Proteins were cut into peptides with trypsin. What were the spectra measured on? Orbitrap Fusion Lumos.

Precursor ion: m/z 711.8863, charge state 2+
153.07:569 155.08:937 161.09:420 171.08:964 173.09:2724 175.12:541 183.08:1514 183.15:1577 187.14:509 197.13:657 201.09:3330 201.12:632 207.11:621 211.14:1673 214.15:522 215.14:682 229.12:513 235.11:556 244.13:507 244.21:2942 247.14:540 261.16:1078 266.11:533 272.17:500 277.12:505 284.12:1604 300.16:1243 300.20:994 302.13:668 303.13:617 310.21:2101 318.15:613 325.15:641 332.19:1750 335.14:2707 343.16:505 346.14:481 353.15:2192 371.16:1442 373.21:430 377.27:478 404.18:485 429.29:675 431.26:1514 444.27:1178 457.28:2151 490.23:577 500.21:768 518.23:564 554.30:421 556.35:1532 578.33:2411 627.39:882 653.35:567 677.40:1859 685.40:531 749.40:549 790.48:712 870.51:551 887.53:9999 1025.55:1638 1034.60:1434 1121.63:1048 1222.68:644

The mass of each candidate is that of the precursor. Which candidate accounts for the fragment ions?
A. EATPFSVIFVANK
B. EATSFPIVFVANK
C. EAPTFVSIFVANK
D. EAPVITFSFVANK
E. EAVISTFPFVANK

The answer is B.

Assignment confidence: high
Assigned peaks: 173.09 -> a2 | 183.08 -> b2-H2O | 183.15 -> internal PI-CO | 201.09 -> b2 | 207.11 -> internal SF-CO | 211.14 -> internal PI | 235.11 -> internal SF | 244.13 -> y2-NH3 | 247.14 -> internal VF | 261.16 -> y2 | 284.12 -> b3-H2O | 302.13 -> b3 | 310.21 -> internal PIV | 332.19 -> y3 | 371.16 -> b4-H2O | 431.26 -> y4 | 444.27 -> y8^2 | 457.28 -> internal FPIV | 518.23 -> b5-H2O | 556.35 -> internal PIVFV | 578.33 -> y5 | 627.39 -> internal PIVFVA | 677.40 -> y6 | 790.48 -> y7 | 870.51 -> y8-NH3 | 887.53 -> y8 | 1034.60 -> y9 | 1121.63 -> y10 | 1222.68 -> y11